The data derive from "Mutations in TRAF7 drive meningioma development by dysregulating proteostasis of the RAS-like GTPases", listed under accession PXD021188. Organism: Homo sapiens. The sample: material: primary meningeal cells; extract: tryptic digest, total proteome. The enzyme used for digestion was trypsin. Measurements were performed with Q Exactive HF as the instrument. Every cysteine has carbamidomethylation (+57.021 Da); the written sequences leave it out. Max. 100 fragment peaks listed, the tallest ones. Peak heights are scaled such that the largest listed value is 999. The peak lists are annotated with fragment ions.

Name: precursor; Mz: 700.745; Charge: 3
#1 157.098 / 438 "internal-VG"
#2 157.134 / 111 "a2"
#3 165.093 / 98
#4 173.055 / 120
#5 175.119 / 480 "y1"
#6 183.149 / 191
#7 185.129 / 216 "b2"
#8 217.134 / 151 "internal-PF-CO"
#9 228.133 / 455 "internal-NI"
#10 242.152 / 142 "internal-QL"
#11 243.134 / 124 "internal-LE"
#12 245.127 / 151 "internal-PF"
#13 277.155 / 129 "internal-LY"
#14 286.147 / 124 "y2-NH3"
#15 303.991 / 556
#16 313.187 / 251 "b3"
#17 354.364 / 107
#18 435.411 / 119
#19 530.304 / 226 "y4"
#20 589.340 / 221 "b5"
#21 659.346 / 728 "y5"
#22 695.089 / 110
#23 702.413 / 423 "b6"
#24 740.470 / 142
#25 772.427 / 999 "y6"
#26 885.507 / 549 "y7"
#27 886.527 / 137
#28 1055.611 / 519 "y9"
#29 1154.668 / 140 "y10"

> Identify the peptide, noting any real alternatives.
IAQLYLPFVGLLLENIQR
ID confidence: confident
Could also be: n/a